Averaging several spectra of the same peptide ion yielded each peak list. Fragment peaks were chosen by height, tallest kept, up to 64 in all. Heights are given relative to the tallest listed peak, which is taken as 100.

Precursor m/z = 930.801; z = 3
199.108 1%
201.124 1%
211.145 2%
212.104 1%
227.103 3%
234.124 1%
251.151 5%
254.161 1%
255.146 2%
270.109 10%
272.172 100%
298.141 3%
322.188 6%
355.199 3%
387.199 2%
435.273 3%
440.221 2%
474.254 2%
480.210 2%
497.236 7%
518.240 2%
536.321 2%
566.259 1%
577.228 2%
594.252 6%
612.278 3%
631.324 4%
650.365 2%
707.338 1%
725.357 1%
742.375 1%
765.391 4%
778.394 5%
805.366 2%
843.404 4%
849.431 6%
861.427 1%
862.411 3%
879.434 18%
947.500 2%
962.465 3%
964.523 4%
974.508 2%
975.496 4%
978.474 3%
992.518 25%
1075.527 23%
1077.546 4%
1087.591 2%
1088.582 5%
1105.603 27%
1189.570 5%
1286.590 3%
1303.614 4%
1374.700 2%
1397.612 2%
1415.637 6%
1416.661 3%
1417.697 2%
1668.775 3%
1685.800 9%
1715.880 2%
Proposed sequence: LHALTNDNILPGDLNNPEAFLMDPR
Probability: 99%
PTMs: none | Monoisotopic mass: 2789.3807 Da | Share of listed intensity explained: 87% | Stretches of unproven order: L1-H2, P11-D13, P24-R25
Fragment ions: 272.172 (y2), 387.199 (y3), 518.240 (y4), 631.324 (y5), 778.394 (y6), 849.431 (y7), 978.474 (y8), 1075.527 (y9), 1189.570 (y10), 1303.614 (y11), 1685.800 (y15), 843.404 (y15^2), 251.151 (b2), 322.188 (b3), 435.273 (b4), 536.321 (b5), 650.365 (b6), 765.391 (b7), 879.434 (b8), 440.221 (b8^2), 992.518 (b9), 1105.603 (b10), 1374.700 (b13), 1715.880 (b16), 254.161 (y2-H2O), 255.146 (y2-NH3), 1286.590 (y11-NH3), 1668.775 (y15-NH3), 861.427 (b8-H2O), 862.411 (b8-NH3), 974.508 (b9-H2O), 975.496 (b9-NH3), 1087.591 (b10-H2O), 1088.582 (b10-NH3), 964.523 (a9), 199.108 (internal PE-CO), 211.145 (internal LP), 212.104 (internal NP), 227.103 (internal PE), 270.109 (internal PGD), 298.141 (internal PEA), 497.236 (internal PGDLN)

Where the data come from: This sample is of Escherichia coli origin. The experiment used HCD for fragmentation.